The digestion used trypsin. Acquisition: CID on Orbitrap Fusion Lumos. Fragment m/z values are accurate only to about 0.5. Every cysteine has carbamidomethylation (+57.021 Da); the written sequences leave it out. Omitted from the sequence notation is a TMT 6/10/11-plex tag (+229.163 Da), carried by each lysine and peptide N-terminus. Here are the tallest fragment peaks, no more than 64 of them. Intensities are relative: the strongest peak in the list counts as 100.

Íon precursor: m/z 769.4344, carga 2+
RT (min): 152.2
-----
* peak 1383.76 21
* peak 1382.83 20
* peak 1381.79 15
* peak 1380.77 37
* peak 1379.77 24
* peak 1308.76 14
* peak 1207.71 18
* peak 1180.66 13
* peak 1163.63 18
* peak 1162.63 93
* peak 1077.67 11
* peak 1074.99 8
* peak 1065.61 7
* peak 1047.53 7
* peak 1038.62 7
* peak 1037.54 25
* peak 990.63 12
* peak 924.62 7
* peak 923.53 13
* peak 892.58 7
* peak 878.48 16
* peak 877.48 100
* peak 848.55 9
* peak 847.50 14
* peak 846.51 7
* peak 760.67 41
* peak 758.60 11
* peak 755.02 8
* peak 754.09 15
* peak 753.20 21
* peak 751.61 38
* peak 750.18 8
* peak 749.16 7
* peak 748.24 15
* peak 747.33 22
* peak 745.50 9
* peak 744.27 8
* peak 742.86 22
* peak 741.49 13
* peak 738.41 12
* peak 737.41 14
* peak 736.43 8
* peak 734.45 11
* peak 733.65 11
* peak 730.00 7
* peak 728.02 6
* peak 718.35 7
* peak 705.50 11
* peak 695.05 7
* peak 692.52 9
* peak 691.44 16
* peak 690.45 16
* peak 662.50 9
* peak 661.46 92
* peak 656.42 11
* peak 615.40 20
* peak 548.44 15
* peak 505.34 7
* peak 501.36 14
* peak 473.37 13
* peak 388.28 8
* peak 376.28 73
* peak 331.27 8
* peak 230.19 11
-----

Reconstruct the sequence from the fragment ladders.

The precursor at m/z 769.4344 with charge 2+ has a neutral mass of 1536.854 Da.

Start at 19.018 (water plus a proton) and follow the y series from the C-terminus:
y1 376.28: +357.26 = K(+229.16)
y3 548.44: +172.16 = a gap (could be A + T, or D + G, in either order)
y4 661.46: +113.02 = L/I
y6 923.53: +262.07 = a gap (could be D + F, or D + M(+15.99), or M + M, or V + Y, in either order)
y7 1037.54: +114.01 = N
y9 1207.71: +170.17 = a gap (could be A + V, or G + L/I, in either order)
The gap from the last y ion to the whole peptide (MH+) is 330.15, which corresponds to T with the terminal +229.16

Series: b; read from: N-terminus; start: a proton (1.007):
b1 331.27: +330.26 = T with the terminal +229.16
b2 388.28: +57.01 = G
b3 501.36: +113.08 = L/I
b4 615.40: +114.04 = N
b6 877.48: +262.08 = a gap (could be D + F, or D + M(+15.99), or M + M, or V + Y, in either order)
b7 990.63: +113.15 = L/I
b8 1047.53: +56.90 = G
b9 1162.63: +115.10 = D
The last b ion falls 357.22 short of MH+ minus water, which corresponds to K(+229.16)

Sequence with mass gaps: TGLN(262.08 Da)LGDK. I and L are not distinguished.

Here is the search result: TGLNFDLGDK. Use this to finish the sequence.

- FD: calculated 262.095, observed 262.08
Its calculated mass is 1536.855 Da, and the precursor gives 1536.854.

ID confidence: confident
Ions assigned: b1 331.27 | y1 376.28 | b2 388.28 | a3 or y2-H2O 473.37 | b3 501.36 | y3 548.44 | b4 615.40 | y4 661.46 | y4 M+1 662.50 | a5 734.45 | b5-NH3 745.50 | precursor-H2O²⁺ 760.67 | b6 877.48 | b6 M+1 878.48 | y6 923.53 | y6 M+1 924.62 | b7 990.63 | y7 1037.54 | y7 M+1 1038.62 | b8 1047.53 | b9 1162.63 | b9 M+1 1163.63 | y9 1207.71